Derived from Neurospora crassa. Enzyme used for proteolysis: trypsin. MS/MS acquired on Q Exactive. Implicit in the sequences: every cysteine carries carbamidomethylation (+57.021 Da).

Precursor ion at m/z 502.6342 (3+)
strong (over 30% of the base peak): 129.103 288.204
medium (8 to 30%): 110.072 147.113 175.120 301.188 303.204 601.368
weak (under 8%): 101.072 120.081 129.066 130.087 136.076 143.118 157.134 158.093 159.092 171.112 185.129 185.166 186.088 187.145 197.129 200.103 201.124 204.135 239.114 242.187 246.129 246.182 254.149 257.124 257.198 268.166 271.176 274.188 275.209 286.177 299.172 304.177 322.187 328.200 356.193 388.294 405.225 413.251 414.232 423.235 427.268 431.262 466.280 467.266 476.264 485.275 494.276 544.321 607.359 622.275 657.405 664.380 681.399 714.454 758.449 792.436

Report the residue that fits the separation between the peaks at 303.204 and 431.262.
Subtraction gives 128.058, which matches the residue mass of glutamine (Q) (128.059).

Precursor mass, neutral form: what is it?
From (m/z − 1.00728) × 3 we get 1504.881 Da.

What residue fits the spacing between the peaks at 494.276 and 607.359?
The two peaks differ by 113.083; this matches leucine or isoleucine (L/I), residue mass 113.084.

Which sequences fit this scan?
  ALHTALGQIVAQGVK (0.99)

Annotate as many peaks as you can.
101.072,imm(Q)
110.072,imm(H)
129.103,y1-H2O
130.087,y1-NH3
147.113,y1
157.134,a2
185.129,b2
246.182,y2
257.124,internal AQG
286.177,y3-NH3
299.172,internal LGQ
301.188,y6++
303.204,y3
322.187,b3
356.193,internal VAQG
405.225,b4-H2O
413.251,y8-NH3++
414.232,y4-NH3
423.235,b4
431.262,y4
466.280,a5
476.264,b5-H2O
485.275,y5-NH3
494.276,b5
601.368,y6
607.359,b6
664.380,b7
714.454,y7
792.436,b8